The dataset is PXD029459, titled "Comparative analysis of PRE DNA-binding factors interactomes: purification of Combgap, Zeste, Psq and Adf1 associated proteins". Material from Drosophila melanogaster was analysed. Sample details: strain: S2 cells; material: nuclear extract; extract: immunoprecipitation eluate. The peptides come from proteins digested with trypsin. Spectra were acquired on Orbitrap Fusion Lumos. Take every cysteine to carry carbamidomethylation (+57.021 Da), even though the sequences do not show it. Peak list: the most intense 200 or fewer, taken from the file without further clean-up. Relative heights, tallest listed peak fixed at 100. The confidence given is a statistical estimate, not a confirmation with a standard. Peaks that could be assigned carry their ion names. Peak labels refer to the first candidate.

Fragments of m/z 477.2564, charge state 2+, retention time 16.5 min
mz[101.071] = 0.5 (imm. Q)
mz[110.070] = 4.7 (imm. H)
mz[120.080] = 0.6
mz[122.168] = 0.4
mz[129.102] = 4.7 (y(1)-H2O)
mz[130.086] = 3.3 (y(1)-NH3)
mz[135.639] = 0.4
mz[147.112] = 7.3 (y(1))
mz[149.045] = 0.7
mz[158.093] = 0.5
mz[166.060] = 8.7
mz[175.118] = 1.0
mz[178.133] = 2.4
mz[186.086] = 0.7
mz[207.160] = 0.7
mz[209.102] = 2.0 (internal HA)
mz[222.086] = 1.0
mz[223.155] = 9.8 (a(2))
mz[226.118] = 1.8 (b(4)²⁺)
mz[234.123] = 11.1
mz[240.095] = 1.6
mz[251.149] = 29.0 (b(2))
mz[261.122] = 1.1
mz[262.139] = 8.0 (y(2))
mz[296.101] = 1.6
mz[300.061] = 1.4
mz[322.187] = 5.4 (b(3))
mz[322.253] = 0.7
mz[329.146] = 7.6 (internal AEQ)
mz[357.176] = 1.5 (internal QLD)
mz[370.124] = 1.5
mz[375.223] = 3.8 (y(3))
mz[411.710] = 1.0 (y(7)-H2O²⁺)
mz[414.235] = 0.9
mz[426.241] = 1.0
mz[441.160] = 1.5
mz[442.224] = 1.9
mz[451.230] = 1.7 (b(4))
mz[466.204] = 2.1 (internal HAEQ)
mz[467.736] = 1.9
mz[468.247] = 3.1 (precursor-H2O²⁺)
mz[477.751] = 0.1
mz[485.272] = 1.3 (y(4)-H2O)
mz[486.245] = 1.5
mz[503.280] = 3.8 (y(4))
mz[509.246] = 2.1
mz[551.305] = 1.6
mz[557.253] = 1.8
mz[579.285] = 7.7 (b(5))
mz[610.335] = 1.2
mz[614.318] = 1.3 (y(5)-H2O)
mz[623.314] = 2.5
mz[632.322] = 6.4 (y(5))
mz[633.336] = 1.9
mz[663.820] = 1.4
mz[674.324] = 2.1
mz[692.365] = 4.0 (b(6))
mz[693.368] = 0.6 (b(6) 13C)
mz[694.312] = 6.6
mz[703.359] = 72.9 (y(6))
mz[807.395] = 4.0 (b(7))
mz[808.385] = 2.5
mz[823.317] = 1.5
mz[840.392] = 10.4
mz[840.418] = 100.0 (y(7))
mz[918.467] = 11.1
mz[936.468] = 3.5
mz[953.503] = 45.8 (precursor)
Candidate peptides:
* LHAEQLDK [very strong, 99%]
Mods: none | Matched intensity: 78% | Backbone bonds with an ion: 7 of 7 | Protein match: IGF-II mRNA-binding protein, isoform L (Imp, M9NF14)